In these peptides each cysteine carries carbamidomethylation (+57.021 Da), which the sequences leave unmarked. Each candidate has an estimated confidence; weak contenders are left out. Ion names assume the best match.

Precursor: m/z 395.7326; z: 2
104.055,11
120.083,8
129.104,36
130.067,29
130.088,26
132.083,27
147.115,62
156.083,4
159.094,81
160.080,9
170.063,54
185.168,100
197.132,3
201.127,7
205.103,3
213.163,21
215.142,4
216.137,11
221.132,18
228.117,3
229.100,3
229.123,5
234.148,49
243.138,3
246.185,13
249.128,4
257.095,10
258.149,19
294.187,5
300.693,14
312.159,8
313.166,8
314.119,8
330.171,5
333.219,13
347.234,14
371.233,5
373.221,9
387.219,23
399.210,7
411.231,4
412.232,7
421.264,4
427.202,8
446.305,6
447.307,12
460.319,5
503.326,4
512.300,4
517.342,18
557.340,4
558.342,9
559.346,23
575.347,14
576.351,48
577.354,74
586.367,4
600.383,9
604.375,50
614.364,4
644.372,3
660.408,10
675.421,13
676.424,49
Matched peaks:
mz,ion
147.12,y1 +K
234.15,y2 +S
347.23,y3 +I
460.32,y4 +L
517.34,y5 +G
604.38,y6 +S
129.10,y1-H2O
130.09,y1-NH3
216.14,y2-H2O
586.37,y6-H2O
387.22,p-NH3 2+
258.15,int. SGL
371.23,int. SGLI
159.09,imm. W
Match: WSGLISK
Match confidence: very strong
Close rivals: none found
Elemental formula: C37H59N9O10; Error: +15.4 ppm; Bonds covered: 6 of 6

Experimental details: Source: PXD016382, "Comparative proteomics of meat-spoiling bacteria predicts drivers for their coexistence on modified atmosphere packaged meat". Experimental condition: material: bacterial cells; medium: meat simulation medium; time: exponential growth phase. The enzyme used for digestion was trypsin. Which instrument and fragmentation? Q Exactive HF-X and HCD.